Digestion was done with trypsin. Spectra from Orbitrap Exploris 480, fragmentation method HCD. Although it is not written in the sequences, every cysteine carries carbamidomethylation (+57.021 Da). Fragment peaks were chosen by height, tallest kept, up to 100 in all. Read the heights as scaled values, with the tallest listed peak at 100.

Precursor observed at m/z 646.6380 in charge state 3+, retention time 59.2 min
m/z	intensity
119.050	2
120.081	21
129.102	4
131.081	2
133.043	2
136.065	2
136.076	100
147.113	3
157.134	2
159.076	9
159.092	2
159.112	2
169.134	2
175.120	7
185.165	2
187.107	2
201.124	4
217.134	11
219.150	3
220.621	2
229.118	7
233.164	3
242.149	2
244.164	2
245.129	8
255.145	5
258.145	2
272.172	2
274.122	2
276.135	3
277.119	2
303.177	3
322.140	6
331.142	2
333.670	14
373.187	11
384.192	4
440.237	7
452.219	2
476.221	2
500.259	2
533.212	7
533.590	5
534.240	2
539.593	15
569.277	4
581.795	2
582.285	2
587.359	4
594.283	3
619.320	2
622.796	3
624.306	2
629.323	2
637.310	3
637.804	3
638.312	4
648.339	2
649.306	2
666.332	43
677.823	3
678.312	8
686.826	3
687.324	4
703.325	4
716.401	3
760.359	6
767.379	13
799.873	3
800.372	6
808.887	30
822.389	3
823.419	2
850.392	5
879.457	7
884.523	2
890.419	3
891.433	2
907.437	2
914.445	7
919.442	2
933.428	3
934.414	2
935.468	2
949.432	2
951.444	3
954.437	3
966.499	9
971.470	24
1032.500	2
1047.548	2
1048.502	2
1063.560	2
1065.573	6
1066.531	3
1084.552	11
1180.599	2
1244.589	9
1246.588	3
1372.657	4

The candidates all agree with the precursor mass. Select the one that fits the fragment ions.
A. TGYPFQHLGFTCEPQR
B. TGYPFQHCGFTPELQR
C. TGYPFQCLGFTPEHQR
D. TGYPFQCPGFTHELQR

C = TGYPFQCLGFTPEHQR. Matched b and y ions by option: 11 for A, 11 for B, 20 for C and 12 for D.

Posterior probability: 99%
Fragment annotation:
175.120: y1
303.177: y2
440.237: y3
220.621: y3²⁺
569.277: y4
666.332: y5
333.670: y5²⁺
767.379: y6
384.192: y6²⁺
914.445: y7
971.470: y8
1084.552: y9
1244.589: y10
622.796: y10²⁺
686.826: y11²⁺
760.359: y12²⁺
808.887: y13²⁺
539.593: y13³⁺
890.419: y14²⁺
159.076: b2
322.140: b3
276.135: y4-H2O²⁺
649.306: y5-NH3
954.437: y8-NH3
677.823: y11-H2O²⁺
678.312: y11-NH3²⁺
799.873: y13-H2O²⁺
800.372: y13-NH3²⁺
949.432: b8-H2O
131.081: a2
217.134: internal PF-CO
245.129: internal PF
274.122: internal CL
331.142: internal CLG
373.187: internal PFQ
703.325: internal PFQCLG
120.081: F immonium
133.043: C(cam) immonium
136.076: Y immonium
687.324: y11²⁺ iso1